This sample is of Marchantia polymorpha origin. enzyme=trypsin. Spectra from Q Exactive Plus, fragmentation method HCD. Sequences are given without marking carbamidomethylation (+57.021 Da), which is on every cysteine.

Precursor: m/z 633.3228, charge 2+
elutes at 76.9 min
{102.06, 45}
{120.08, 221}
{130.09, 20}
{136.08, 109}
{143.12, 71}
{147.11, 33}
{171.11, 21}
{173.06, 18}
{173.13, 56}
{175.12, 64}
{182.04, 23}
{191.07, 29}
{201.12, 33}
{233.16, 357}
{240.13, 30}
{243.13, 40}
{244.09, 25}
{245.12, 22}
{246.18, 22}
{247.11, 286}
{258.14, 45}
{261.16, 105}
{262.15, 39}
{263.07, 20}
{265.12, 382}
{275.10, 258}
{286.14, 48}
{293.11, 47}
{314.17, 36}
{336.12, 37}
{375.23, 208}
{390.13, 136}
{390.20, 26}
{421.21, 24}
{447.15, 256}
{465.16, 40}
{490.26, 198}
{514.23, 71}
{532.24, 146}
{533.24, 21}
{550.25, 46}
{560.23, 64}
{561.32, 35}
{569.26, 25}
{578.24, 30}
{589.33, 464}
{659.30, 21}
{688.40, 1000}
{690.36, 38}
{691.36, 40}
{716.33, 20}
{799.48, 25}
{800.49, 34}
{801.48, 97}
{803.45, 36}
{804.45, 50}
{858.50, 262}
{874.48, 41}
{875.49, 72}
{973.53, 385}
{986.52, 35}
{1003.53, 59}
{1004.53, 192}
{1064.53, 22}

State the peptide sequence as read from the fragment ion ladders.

Converting the precursor at m/z 633.3228 (2+) to neutral mass gives 1264.631 Da.

We read the y series from the C-terminus, starting from water plus a proton (19.018):
y1 175.12: +156.10 = R
y2 262.15: +87.03 = S
y3 375.23: +113.08 = L/I
y4 490.26: +115.03 = D
y5 589.33: +99.07 = V
y6 688.40: +99.07 = V
y7 801.48: +113.08 = L/I
y8 858.50: +57.02 = G
y9 973.53: +115.03 = D
Intact peptide (MH+) less the final y ion: 292.11 = possibly E + Y

b ladder from the N-terminus, baseline proton = 1.007:
b2 293.11: +292.10 = possibly E + Y
b4 465.16: +172.05 = possibly D + G
b5 578.24: +113.08 = L/I

Putting the steps together: {292.10}DGLVVDLSR. This is not a full sequence. L stands for leucine or isoleucine, which have the same mass.

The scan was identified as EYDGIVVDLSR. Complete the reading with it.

292.10 Da is EY, whose residues add up to 292.106.
Whole peptide: calculated 1264.630 Da, measured 1264.631.

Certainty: confident
Ion assignments:
m/z 175.12: y1
m/z 262.15: y2
m/z 375.23: y3
m/z 490.26: y4
m/z 589.33: y5
m/z 688.40: y6
m/z 801.48: y7
m/z 858.50: y8
m/z 973.53: y9
m/z 293.11: b2
m/z 465.16: b4
m/z 578.24: b5
m/z 245.12: y2-NH3
m/z 275.10: b2-H2O
m/z 390.13: b3-H2O
m/z 447.15: b4-H2O
m/z 560.23: b5-H2O
m/z 659.30: b6-H2O
m/z 102.06: a1
m/z 265.12: a2
m/z 550.25: a5
m/z 143.12: internal GI-CO
m/z 171.11: internal GI
m/z 173.06: internal DG
m/z 173.13: internal LS-CO
m/z 201.12: internal LS
m/z 286.14: internal DGI
m/z 314.17: internal VVD
m/z 336.12: internal YDG
m/z 136.08: Imm-Y